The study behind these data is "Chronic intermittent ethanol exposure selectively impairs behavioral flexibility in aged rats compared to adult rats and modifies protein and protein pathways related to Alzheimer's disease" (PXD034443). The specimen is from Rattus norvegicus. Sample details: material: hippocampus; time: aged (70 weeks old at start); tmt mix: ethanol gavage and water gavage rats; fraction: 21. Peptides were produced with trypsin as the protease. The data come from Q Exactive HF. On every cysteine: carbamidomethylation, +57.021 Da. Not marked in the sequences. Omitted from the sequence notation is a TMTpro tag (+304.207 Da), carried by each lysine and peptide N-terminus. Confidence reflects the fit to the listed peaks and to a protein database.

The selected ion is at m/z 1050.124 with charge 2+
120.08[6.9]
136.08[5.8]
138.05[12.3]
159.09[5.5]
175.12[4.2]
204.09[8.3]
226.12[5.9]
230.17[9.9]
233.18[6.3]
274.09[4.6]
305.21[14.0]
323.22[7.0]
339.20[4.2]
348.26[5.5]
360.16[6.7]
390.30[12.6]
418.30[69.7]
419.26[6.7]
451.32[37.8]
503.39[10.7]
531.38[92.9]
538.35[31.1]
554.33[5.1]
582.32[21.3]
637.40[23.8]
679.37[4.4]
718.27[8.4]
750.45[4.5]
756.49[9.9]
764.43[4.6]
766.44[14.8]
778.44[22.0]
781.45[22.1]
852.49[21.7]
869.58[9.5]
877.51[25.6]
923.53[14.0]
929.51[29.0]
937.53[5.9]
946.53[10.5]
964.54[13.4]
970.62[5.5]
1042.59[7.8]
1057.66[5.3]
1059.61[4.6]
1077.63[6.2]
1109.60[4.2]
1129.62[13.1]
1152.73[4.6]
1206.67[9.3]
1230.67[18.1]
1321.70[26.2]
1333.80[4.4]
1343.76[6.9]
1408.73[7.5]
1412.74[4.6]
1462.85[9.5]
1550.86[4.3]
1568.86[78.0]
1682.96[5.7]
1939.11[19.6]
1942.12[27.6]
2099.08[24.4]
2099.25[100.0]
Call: LIPQITSIYEWK
Confidence in the match: high
Other possibilities: none
Calculated mass: 2098.2324 Da; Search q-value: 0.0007; Source protein: Protein CutA (Cuta, Q6MGD0); Species: Rattus norvegicus; Specificity: one end was not made by the enzyme; Residues the ladder does not order: P3-Q4
Ions assigned: [(136.08, "imm. Y"), (159.09, "imm. W"), (226.12, "int PQ"), (305.21, "tag ion"), (339.20, "int IPQ"), (390.30, "a(1)"), (418.30, "b(1)"), (451.32, "y(1)"), (503.39, "a(2)"), (531.38, "b(2)"), (637.40, "y(2)"), (756.49, "b(4)"), (766.44, "y(3)"), (869.58, "b(5)"), (929.51, "y(4)"), (970.62, "b(6)"), (1042.59, "y(5)"), (1057.66, "b(7)"), (1129.62, "y(6)"), (1152.73, "b(8)-H2O"), (1230.67, "y(7)"), (1333.80, "b(9)"), (1343.76, "y(8)"), (1462.85, "b(10)"), (1550.86, "y(10)-H2O"), (1568.86, "y(10)"), (2099.25, "prec")]